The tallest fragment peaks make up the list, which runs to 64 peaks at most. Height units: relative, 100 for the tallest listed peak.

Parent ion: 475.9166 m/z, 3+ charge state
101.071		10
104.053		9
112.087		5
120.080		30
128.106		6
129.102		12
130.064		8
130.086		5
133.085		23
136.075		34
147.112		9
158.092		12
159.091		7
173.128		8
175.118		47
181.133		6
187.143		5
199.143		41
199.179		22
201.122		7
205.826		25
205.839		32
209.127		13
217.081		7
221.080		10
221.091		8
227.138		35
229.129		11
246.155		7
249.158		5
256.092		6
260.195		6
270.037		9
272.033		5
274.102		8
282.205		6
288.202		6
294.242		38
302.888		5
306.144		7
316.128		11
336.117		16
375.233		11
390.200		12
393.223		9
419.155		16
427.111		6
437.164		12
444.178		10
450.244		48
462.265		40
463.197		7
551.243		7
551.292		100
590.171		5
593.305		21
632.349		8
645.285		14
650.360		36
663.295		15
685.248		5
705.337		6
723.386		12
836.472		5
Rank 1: (ac)-ALYGDTLVTGFAR 85%
Mods: acetylation on the N-terminus; Elemental formula: C65H100N16O20; Monoisotopic mass: 1424.7300 Da; Bond coverage: 9 of 12; Protein: Methylcrotonoyl-CoA carboxylase beta chain, mitochondrial (Mccc2, Q3ULD5); Position in protein: 349-361; Stretches of unproven order: A1-L2, G4-T6
Fragment annotation: 112.087 (imm R-17); 120.080 (imm F); 136.075 (imm Y); 158.092 (y1-17); 173.128 (int(VT-28)); 175.118 (y1); 199.143 (a2); 201.122 (int(VT)); 209.127 (b2-18); 217.081 (int(DT)); 221.091 (int(YG)); 227.138 (b2); 229.129 (y2-17); 246.155 (y2); 256.092 (int(GDT-18)); 274.102 (int(GDT)); 306.144 (int(TGF)); 336.117 (int(YGD)); 390.200 (b3); 393.223 (y3); 437.164 (int(YGDT)); 450.244 (y4); 551.292 (y5); 632.349 (y6-18); 645.285 (b6-18); 650.360 (y6); 663.295 (b6)

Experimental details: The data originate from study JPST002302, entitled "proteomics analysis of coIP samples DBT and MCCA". Source organism: Mus musculus. The sample: genotype: wild type; treatment: anti-MCCA antibody pull-down. Digestion: trypsin. Tandem mass spectra were obtained on Q Exactive by means of HCD fragmentation.